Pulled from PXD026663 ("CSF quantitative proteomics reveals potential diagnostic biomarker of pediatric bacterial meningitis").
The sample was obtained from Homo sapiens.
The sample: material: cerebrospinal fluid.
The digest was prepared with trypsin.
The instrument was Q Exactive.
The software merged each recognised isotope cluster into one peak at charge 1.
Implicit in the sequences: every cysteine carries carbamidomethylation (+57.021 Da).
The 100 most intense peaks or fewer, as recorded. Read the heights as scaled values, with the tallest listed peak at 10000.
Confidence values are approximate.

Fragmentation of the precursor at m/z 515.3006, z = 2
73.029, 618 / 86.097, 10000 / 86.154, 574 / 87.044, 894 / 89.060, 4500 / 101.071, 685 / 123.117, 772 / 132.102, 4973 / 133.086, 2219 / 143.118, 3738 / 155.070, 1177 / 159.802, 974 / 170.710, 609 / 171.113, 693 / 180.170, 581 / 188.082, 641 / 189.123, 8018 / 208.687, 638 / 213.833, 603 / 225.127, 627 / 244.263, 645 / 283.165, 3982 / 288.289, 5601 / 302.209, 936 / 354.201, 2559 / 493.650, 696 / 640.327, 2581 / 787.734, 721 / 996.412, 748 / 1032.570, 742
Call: AVSSAIAQLLG - 0.45
What each peak is: y2 = 189.12, y3 = 302.21, b2 = 171.11, a2 = 143.12, Imm-L/I = 86.10, Imm-Q = 101.07